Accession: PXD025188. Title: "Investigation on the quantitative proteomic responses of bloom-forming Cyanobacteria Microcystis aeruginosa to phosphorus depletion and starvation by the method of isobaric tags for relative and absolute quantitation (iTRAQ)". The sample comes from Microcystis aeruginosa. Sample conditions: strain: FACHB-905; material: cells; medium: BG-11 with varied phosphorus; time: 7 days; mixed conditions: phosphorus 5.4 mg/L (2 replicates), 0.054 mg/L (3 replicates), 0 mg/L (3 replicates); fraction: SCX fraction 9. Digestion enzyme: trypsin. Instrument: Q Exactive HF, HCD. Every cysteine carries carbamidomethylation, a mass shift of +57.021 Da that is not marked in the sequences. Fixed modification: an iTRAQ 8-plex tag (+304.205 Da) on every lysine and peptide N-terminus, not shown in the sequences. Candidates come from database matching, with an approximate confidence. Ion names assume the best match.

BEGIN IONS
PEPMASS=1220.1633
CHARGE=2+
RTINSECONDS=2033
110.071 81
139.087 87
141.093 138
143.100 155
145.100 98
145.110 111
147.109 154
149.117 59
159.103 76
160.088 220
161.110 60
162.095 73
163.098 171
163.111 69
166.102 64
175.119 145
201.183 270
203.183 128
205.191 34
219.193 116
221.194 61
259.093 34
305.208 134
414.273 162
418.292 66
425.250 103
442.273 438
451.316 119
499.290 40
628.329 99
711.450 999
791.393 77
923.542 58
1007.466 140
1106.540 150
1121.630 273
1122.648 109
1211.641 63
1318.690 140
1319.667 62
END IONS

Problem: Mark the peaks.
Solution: y1 +R at 175.119, y7 at 711.450, y9 +PN(+0.98) at 923.542, y11 +PT at 1121.630, b1 +H at 442.273, b2 +G at 499.290, b3 +E at 628.329, b4 +Y at 791.393, b6 +SE at 1007.466, b7 +V at 1106.540, b9 +LV at 1318.690, y4-17 at 425.250, a1 at 414.273, parent-17^2 at 1211.641, imm(H) at 110.071

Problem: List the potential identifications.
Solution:
  HGEYSEVLVPTPN(+0.98)GVIPIGR	99%

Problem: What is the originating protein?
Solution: Carboxysome formation protein (ccmA, B0JPE1), residues 79 to 98.

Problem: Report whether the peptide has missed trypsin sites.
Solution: It has none.

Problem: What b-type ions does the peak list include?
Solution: b1, b2, b3, b4, b6, b7 and b9.

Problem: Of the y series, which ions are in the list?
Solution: y1, y7, y9 and y11.